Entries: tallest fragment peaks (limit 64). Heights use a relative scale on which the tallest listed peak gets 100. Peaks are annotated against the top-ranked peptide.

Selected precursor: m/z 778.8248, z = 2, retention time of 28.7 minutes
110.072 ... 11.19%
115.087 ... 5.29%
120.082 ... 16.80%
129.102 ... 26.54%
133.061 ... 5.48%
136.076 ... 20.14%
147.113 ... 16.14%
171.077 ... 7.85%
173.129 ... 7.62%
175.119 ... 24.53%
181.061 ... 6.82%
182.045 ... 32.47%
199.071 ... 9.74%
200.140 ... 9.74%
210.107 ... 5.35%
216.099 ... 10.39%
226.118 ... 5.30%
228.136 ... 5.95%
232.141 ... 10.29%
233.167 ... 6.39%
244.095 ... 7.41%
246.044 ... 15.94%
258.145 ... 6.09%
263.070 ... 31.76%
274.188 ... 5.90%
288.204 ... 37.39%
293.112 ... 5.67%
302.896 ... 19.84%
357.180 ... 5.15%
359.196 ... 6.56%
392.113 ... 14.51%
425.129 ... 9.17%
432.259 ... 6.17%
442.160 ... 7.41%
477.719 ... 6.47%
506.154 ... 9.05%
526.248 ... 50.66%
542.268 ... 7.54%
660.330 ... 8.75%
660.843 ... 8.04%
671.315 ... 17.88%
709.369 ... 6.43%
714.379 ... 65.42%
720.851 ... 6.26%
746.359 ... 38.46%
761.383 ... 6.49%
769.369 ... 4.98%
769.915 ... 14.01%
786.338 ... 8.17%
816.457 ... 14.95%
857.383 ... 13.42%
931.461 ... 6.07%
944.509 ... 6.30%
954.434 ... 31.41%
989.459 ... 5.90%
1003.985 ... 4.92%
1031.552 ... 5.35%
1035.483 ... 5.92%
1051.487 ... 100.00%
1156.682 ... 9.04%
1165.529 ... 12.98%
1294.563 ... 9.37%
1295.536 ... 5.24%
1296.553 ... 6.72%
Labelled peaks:
120.082	Imm-F
136.076	Imm-Y
175.119	y1
199.071	b2-CH4SO
216.099	int EN-CO
232.141	y2
244.095	int EN
263.070	b2
293.112	int EY
392.113	b3
442.160	b4-CH4SO
477.719	y8^2+
506.154	b4
526.248	y9^2+
542.268	y4
671.315	y5
786.338	y6
857.383	y7
954.434	y8
1051.487	y9
1165.529	y10
1294.563	y11
Suggested sequence: DM[Oxidation]ENPPADEYFGR, probability 99%
Molecular formula: C66H93N17O25S
Precursor mass error: +6.5 ppm
Neutral mass: 1555.635 Da
Termini: one end was not made by the enzyme
Stretches of unproven order: D1-M2, Y10-F11

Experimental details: The biological material was derived from Homo sapiens. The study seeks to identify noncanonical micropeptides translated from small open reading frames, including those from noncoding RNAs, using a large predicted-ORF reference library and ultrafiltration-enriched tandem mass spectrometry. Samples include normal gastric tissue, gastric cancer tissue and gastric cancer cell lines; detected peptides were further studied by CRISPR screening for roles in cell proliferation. The digestion used trypsin. MS instrument: Orbitrap Fusion Lumos | fragmentation: HCD.